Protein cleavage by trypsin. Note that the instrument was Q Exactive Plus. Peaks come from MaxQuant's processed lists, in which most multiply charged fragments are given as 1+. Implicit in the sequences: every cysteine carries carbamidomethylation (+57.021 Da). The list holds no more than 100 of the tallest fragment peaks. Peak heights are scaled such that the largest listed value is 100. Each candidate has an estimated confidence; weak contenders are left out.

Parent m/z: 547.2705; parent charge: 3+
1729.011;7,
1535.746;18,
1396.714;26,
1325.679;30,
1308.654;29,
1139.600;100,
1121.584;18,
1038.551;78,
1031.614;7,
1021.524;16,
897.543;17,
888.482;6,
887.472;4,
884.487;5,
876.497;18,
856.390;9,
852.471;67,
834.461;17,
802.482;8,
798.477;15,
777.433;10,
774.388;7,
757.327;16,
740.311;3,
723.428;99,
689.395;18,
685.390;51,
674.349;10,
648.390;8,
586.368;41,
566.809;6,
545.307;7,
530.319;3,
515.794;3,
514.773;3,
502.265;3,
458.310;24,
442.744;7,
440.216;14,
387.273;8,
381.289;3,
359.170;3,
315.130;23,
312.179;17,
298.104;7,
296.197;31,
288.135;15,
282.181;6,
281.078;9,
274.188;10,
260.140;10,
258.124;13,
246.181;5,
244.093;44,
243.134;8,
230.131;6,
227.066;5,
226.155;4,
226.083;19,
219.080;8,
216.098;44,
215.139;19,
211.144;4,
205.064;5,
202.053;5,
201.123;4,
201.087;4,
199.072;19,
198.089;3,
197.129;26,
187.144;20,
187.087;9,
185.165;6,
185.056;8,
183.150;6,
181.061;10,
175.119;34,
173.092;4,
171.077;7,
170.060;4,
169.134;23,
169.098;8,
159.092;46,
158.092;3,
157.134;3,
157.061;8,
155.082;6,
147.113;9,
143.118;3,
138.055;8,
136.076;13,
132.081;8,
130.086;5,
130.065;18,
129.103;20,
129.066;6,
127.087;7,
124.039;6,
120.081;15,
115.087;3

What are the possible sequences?
NEAWTWEHQALVR (0.99)

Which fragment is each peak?
1139.60 [y9], 723.43 [y6], 1038.55 [y8], 852.47 [y7], 159.09 [immonium W], 216.10 [a2], 244.09 [b2], 586.37 [y5], 175.12 [y1], 1325.68 [y10], 1308.65 [y10-NH3], 1396.71 [y11], 458.31 [y4], 315.13 [b3], 226.08 [b2-H2O], 1121.58 [y9-H2O], 834.46 [y7-H2O], 1021.52 [y8-NH3], 288.14 [int. WT], 258.12 [int. AW], 260.14 [int. WT-CO], 274.19 [y2], 387.27 [y3], 298.10 [b3-NH3], 230.13 [int. AW-CO], 227.07 [b2-NH3], 201.09 [int. EA], 173.09 [int. EA-CO], 158.09 [y1-NH3], 359.17 [int. AWT]

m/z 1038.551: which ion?
The peak at m/z 1038.551 comes from y8, that is, the last 8 residues (WEHQALVR), charge 1+.

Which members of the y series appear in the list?
y1, y2, y3, y4, y5, y6, y7, y8, y9, y10 and y11.

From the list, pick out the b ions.
b2 and b3.

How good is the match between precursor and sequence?
Taking 547.2707 as the calculated m/z, the error equals -0.4 ppm.